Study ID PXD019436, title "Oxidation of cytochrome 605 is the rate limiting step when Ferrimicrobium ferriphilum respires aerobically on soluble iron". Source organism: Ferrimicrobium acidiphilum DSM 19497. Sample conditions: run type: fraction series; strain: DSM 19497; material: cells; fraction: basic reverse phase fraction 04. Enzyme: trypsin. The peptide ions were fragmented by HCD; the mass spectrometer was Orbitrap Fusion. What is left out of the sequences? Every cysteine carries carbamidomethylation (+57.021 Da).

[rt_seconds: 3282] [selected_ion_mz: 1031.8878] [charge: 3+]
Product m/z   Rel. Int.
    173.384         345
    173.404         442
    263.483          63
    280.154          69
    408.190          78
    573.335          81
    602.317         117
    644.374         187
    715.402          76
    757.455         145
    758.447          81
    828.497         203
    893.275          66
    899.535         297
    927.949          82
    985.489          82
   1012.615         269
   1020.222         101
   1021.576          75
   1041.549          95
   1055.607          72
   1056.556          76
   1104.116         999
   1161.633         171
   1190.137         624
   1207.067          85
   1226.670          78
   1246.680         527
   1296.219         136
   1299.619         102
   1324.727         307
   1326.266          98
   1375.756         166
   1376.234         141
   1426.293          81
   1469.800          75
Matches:
#1 GVSTTGVLGDPSGANREEGLAILAALAADLVR (confidence 0.90)
Formula: C132H225N39O46
Cleavages seen: 12 of 31
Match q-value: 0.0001
Protein match: Creatinine amidohydrolase (FEAC_21190, A0A0D8FV55)
Observed mass: 3092.642 Da
Peak assignments: 573.34 = y5, 602.32 = b7, 644.37 = y6, 715.40 = b8, 757.46 = y7, 828.50 = y8, 899.54 = y9, 1012.62 = y10, 1104.12 = y22(2+), 1161.63 = y23(2+), 1190.14 = y24(2+), 1246.68 = y25(2+), 1296.22 = y26(2+), 1324.73 = y27(2+)